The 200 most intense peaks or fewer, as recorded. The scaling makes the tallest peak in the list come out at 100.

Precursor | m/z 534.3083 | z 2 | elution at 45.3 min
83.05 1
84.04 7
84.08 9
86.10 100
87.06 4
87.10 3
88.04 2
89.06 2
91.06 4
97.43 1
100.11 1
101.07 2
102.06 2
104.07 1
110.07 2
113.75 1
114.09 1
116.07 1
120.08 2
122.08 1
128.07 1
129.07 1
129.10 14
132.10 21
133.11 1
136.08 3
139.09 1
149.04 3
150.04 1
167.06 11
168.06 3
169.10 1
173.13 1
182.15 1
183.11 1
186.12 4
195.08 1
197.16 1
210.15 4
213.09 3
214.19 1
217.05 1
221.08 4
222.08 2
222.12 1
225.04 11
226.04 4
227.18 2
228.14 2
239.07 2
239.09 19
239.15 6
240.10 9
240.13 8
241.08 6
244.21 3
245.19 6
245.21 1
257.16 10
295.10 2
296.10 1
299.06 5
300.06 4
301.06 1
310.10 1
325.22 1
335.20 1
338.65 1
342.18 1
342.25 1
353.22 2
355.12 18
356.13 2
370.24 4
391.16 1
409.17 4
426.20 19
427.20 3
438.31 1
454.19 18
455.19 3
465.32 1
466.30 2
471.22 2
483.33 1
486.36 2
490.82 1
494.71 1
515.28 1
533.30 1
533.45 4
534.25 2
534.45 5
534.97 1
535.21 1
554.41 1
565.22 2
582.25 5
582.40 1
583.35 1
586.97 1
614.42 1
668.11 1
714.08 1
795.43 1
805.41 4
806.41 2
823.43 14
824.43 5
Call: [Gln->pyro-Glu]-QENVQKIIL
Confidence: 99%
Elemental formula: C48H82N12O15
Monoisotopic mass: 1066.6023 Da
Matched intensity: 60%
Bonds covered: 6 of 8
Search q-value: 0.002
From protein: Guanine nucleotide exchange factor C9orf72 (C9orf72, Q96LT7)
Protein positions: 151-159
Taxon: Homo sapiens
Matched peaks: 132.10 (y1) | 245.19 (y2) | 486.36 (y4) | 614.42 (y5) | 241.08 (b2) | 355.12 (b3) | 454.19 (b4) | 582.25 (b5) | 823.43 (b7) | 114.09 (y1-H2O) | 227.18 (y2-H2O) | 565.22 (b5-NH3) | 805.41 (b7-H2O) | 806.41 (b7-NH3) | 84.04 (a1) | 213.09 (a2) | 426.20 (a4) | 795.43 (a7) | 228.14 (int VQ) | 257.16 (int QK) | 342.18 (int NVQ) | 370.24 (int QKI) | 471.22 (int ENVQ) | 483.33 (int QKII) | 84.08 (K-NH3 immonium) | 86.10 (L/I immonium) | 87.06 (N immonium) | 101.07 (Q immonium) | 102.06 (E immonium) | 87.10 (L/I immonium isotope) | 133.11 (y1 isotope) | 356.13 (b3 isotope) | 427.20 (a4 isotope) | 455.19 (b4 isotope) | 824.43 (b7 isotope)

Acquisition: The origin of the sample is Homo sapiens. Conditions of this sample: material: kidney tumour tissue; clinical group: renal cell carcinoma; extract: HLA class I immunopeptides (W6/32 immunoprecipitation); fraction: 3. The peptides were not produced by a protease digestion step. Measured on Q Exactive HF.